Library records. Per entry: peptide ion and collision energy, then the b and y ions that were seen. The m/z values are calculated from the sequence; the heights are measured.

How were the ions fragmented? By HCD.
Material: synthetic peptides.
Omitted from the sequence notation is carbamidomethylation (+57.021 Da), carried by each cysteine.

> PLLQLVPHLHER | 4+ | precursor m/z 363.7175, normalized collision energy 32
    175.119:242 [y1]
    211.144:524 [b2]
    221.114:15 [y3^2+]
    263.477:56 [y6^3+]
    277.656:22 [y4^2+]
    304.162:117 [y2]
    324.228:331 [b3]
    346.185:970 [y5^2+]
    394.712:665 [y6^2+]
    441.220:566 [y3]
    444.246:19 [y7^2+]
    452.287:641 [b4]
    554.305:999 [y4]
    565.371:194 [b5]
    691.363:368 [y5]
    788.416:84 [y6]

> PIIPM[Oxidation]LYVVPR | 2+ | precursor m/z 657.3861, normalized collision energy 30
    175.119:8 [y1]
    211.144:999 [b2]
    272.172:52 [y2]
    324.228:225 [b3]
    371.240:33 [y3]
    421.281:5 [b4]
    447.249:12 [y7^2+]
    470.309:31 [y4]
    495.776:552 [y8^2+]
    552.318:135 [y9^2+]
    633.372:65 [y5]
    746.456:80 [y6]
    893.491:33 [y7]
    943.532:3 [b8]
    990.544:907 [y8]
    1103.628:107 [y9]
    1216.712:11 [y10]

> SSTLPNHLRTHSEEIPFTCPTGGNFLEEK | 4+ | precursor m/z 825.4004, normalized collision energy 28
    147.113:92 [y1]
    276.119:32 [b3]
    276.155:40 [y2]
    389.203:29 [b4]
    405.198:71 [y3]
    546.272:400 [y10^2+]
    568.288:37 [b15^3+]
    600.639:35 [b16^3+]
    626.287:96 [y11^2+]
    665.350:58 [y5]
    666.344:50 [b12^2+]
    683.345:56 [b18^3+]
    730.866:47 [b13^2+]
    750.345:30 [y13^2+]
    779.393:35 [y6]
    795.387:688 [b14^2+]
    836.415:89 [y7]
    850.442:129 [b8]
    851.929:999 [b15^2+]
    893.436:301 [y8]
    900.434:102 [y23^3+]
    900.455:102 [b16^2+]
    965.468:80 [b26^3+]
    973.990:229 [b17^2+]
    994.484:181 [y9]
    1008.494:42 [y26^3+]
    1024.513:102 [b18^2+]
    1091.537:564 [y10]
    1104.529:44 [b19^2+]
    1251.567:50 [y11]
    1702.851:71 [b15]

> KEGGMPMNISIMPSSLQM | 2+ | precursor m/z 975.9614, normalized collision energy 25
    150.058:11 [y1]
    258.145:7 [b2]
    278.117:318 [y2]
    315.166:6 [b3]
    372.188:11 [b4]
    391.201:74 [y3]
    478.233:37 [y4]
    503.228:254 [b5]
    565.265:16 [y5]
    579.786:30 [b11^2+]
    600.281:16 [b6]
    645.306:131 [b12^2+]
    662.318:999 [y6]
    693.833:27 [b13^2+]
    731.321:61 [b7]
    737.349:22 [b14^2+]
    780.865:50 [b15^2+]
    793.358:483 [y7]
    837.407:72 [b16^2+]
    845.364:68 [b8]
    901.436:191 [b17^2+]
    906.442:28 [y8]
    958.448:342 [b9]
    993.474:128 [y9]
    1045.480:65 [b10]
    1106.558:17 [y10]
    1158.565:312 [b11]
    1220.601:9 [y11]
    1289.605:531 [b12]
    1448.695:32 [y13]
    1473.690:18 [b14]
    1560.722:7 [b15]

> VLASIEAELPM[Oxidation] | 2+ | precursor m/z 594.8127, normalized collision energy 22
    166.053:441 [y1]
    213.160:57 [b2]
    263.106:999 [y2]
    376.190:109 [y3]
    705.312:61 [y6]
    813.435:193 [b8]
    926.519:165 [b9]

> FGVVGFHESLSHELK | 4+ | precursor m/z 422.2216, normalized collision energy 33
    147.113:475 [y1]
    205.097:472 [b2]
    260.197:526 [y2]
    263.653:98 [y4^2+]
    304.166:116 [b3]
    307.169:74 [y5^2+]
    360.521:120 [y9^3+]
    389.239:257 [y3]
    409.544:27 [y10^3+]
    428.551:104 [y11^3+]
    461.574:121 [y12^3+]
    471.748:26 [y8^2+]
    476.230:23 [b13^3+]
    526.298:197 [y4]
    540.278:999 [y9^2+]
    613.330:303 [y5]
    613.812:172 [y10^2+]
    642.323:879 [y11^2+]
    691.857:753 [y12^2+]
    726.414:114 [y6]
    770.383:73 [b14^2+]
    813.446:444 [y7]
    942.489:448 [y8]
    1079.548:118 [y9]

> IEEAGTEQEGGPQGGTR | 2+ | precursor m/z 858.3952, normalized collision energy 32
    175.119:114 [y1]
    243.134:824 [b2]
    276.167:62 [y2]
    333.188:155 [y3]
    365.186:4 [y8^2+]
    372.177:430 [b3]
    390.210:468 [y4]
    429.707:3 [y9^2+]
    443.214:91 [b4]
    493.736:18 [y10^2+]
    500.235:36 [b5]
    518.268:36 [y5]
    601.283:40 [b6]
    608.781:10 [y12^2+]
    615.321:328 [y6]
    637.292:28 [y13^2+]
    672.342:303 [y7]
    672.811:46 [y14^2+]
    729.364:999 [y8]
    737.332:24 [y15^2+]
    801.853:7 [y16^2+]
    858.406:590 [y9]
    986.465:507 [y10]
    1101.469:6 [b11]
    1115.508:372 [y11]
    1216.555:215 [y12]
    1273.577:540 [y13]
    1326.581:35 [b13]
    1344.614:236 [y14]
    1473.656:141 [y15]
    1602.699:17 [y16]